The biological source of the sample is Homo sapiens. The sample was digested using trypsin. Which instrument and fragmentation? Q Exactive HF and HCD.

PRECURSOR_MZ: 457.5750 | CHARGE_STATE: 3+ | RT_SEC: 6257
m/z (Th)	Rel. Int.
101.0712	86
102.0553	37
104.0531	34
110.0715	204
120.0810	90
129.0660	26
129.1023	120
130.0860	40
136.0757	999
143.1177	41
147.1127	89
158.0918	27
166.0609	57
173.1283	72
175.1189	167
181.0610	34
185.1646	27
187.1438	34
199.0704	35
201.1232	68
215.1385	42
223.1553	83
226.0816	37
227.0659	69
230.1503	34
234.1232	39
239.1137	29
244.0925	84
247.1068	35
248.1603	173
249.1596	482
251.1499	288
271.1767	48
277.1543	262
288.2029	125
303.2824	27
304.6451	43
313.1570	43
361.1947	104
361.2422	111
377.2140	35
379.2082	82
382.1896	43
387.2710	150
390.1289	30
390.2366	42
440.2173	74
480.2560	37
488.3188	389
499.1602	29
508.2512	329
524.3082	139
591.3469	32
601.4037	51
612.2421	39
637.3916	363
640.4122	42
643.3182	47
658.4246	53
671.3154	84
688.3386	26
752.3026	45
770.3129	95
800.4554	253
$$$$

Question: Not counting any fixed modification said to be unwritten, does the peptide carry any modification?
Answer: No.

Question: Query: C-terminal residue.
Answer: R = arginine.

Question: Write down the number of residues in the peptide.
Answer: A total of 12 residues.

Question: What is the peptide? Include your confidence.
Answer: IHMDDTGLTVLR [secure]

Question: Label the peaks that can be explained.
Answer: 175.1189 (y1); 288.2029 (y2); 387.2710 (y3); 488.3188 (y4); 601.4037 (y5); 658.4246 (y6); 251.1499 (b2); 382.1896 (b3); 612.2421 (b5); 770.3129 (b7); 158.0918 (y1-NH3); 271.1767 (y2-NH3); 640.4122 (y6-H2O); 752.3026 (b7-H2O); 223.1553 (a2); 499.1602 (internal-HMDD); 104.0531 (imm(M)); 110.0715 (imm(H))

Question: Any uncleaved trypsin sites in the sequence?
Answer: Missed sites: 0.

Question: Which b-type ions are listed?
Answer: b2, b3, b5 and b7.

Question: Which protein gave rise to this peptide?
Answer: Protein unc-13 homolog A (UNC13A, Q9UPW8), residues 1659 to 1670.

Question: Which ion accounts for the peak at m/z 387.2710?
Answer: The ion observed at m/z 387.2710 is y3. It represents the last 3 residues (VLR), charge 1+.